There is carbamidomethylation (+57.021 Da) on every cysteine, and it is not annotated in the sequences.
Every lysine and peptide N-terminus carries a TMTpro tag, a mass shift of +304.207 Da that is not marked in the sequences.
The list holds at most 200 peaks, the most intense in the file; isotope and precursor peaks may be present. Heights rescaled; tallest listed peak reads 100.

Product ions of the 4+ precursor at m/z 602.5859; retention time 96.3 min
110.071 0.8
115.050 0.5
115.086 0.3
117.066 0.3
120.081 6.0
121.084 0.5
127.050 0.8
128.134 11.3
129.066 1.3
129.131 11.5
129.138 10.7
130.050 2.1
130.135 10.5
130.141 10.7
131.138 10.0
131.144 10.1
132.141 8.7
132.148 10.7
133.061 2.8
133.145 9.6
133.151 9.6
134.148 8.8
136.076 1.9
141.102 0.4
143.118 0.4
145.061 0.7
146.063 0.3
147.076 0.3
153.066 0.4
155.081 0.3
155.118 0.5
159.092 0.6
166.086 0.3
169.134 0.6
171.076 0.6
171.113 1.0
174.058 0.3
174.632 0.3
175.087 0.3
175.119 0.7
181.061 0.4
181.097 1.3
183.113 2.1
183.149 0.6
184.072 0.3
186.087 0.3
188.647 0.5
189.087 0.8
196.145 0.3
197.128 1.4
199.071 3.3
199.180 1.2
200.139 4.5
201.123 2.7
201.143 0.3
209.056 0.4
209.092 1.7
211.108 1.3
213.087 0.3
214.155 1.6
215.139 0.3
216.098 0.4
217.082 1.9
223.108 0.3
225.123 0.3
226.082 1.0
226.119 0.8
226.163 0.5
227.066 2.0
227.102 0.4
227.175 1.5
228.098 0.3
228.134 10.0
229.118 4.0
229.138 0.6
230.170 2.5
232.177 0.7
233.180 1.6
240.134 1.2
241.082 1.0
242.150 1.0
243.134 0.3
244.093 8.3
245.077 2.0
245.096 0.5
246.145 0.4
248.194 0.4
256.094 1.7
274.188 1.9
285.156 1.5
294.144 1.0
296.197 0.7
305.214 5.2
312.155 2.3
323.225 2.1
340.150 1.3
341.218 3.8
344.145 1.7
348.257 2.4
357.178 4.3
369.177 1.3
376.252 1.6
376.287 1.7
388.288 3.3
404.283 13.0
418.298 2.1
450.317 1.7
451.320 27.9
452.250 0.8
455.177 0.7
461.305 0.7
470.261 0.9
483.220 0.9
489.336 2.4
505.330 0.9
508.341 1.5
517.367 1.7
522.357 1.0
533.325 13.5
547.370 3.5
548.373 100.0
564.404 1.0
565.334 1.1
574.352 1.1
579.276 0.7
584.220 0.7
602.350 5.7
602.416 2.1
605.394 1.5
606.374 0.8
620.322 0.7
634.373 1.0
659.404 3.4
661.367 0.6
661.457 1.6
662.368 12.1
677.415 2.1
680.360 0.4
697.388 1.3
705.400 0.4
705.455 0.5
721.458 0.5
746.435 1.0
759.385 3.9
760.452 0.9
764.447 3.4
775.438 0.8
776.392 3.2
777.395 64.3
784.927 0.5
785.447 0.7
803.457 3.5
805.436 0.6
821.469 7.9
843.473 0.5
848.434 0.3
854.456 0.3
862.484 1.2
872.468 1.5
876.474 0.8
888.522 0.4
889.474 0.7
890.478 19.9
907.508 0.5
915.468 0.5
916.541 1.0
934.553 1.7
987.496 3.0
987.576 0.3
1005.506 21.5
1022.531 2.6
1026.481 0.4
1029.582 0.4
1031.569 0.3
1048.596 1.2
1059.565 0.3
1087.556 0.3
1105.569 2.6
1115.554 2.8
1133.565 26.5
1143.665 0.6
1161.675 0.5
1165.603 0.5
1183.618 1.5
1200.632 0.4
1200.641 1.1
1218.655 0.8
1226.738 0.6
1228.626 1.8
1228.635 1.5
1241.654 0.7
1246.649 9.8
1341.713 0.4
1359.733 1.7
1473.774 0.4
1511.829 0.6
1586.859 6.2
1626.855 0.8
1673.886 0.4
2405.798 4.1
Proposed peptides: {"VEEDLDQILNLGSEPK": 0.99}
Monoisotopic mass: 2406.3139 Da
Precursor mass error: +0.2 ppm
Observed mass: 2406.314 Da
Order not fixed by the main ion series: none
Annotation: internal GS-28 = 117.066; internal GS-18 = 127.050; reporter ion = 128.134; reporter ion = 129.131; reporter ion = 129.138; reporter ion = 130.135; reporter ion = 130.141; reporter ion = 131.138; reporter ion = 131.144; reporter ion = 132.141; reporter ion = 132.148; reporter ion = 133.145; reporter ion = 133.151; reporter ion = 134.148; internal LG-28 = 143.118; internal GS = 145.061; internal LG = 171.113; internal SE-28 = 189.087; internal SE-18 = 199.071; internal IL-28 = 199.180; internal LN-28 = 200.139; internal DL-28 = 201.123; internal LN-28 M+1 = 201.143; internal EP-18 = 209.092; internal QI-28 = 214.155; internal DQ-28 = 216.098; internal SE = 217.082; y1^2+ = 226.163; internal ED-18 = 227.066; internal EP = 227.102; internal IL = 227.175; internal LN = 228.134; internal DL = 229.118; internal LN M+1 = 229.138; internal QI = 242.150; internal DQ = 244.093; internal ED = 245.077; internal DQ M+1 = 245.096; internal NLG = 285.156; whole tag = 305.214; internal ILN = 341.218; internal DLD = 344.145; internal LDQ = 357.178; a1 = 376.287; b1 = 404.283; y1 = 451.320; internal LDQI = 470.261; a2 = 505.330; b2 = 533.325; y2 = 548.373; a3 = 634.373; y3-18 = 659.404; b3 = 662.368; y3 = 677.415; y4-18 = 746.435; b4-18 = 759.385; y4 = 764.447; b4 = 777.395; y5-18 = 803.457; y5 = 821.469; a5 = 862.484; b5-18 = 872.468; b5 = 890.478; y6-18 = 916.541; y6 = 934.553; b6-18 = 987.496; b6 = 1005.506; y7-17 = 1031.569; y7 = 1048.596; a7 = 1105.569; b7-18 = 1115.554; b7 = 1133.565; y8-18 = 1143.665; y8 = 1161.675; a8 = 1218.655; b8-18 = 1228.635; b8 = 1246.649; b9-18 = 1341.713; b9 = 1359.733; b10 = 1473.774; b11 = 1586.859; b12-17 = 1626.855

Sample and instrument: Species: Rattus norvegicus. Conditions of this sample: material: hippocampus; time: aged (70 weeks old at start); tmt mix: ethanol gavage and water gavage rats; fraction: 19. Proteins were digested with trypsin. The mass spectrometer was Q Exactive HF.